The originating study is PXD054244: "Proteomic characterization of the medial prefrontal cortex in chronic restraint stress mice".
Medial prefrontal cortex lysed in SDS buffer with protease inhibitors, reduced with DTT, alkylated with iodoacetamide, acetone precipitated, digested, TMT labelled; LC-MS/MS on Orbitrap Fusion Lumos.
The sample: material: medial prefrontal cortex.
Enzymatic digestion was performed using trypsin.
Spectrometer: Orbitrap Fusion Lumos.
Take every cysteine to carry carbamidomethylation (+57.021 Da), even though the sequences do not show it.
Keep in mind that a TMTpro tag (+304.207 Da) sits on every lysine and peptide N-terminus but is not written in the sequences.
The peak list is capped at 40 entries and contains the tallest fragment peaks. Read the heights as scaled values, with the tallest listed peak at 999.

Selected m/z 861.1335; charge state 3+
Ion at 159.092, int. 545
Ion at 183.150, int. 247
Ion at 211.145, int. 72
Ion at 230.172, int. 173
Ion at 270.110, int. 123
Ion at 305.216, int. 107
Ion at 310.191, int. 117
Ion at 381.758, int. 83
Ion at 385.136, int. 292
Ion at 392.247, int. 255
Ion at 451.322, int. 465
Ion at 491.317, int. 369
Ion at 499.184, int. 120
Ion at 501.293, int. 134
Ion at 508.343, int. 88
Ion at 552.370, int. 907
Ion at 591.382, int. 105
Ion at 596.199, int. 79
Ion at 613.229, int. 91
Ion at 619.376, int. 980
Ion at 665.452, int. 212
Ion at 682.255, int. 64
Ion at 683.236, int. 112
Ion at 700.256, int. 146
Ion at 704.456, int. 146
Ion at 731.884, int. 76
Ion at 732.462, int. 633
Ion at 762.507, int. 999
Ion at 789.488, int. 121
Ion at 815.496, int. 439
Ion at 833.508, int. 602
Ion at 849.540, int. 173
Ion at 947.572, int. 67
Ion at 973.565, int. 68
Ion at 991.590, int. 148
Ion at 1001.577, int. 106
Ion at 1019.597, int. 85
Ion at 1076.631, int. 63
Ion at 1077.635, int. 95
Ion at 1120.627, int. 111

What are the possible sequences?
SVQLTWTPGDDNNSPITK
Probability: 0.99

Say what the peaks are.
159.092	immonium W
183.150	internal-PI-CO
211.145	internal-PI
270.110	internal-PGD
305.216	intact tag
381.758	y4++
385.136	internal-PGDD
392.247	b1
451.322	y1
491.317	b2
552.370	y2
591.382	a3
619.376	b3
665.452	y3
732.462	b4
762.507	y4
815.496	b5-H2O
833.508	b5
849.540	y5
991.590	a6
1001.577	b6-H2O
1019.597	b6
1077.635	y7
1120.627	b7

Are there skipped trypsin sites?
None present.

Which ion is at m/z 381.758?
The peak at m/z 381.758 comes from y4++, that is, the last 4 residues (PITK), charge 2+.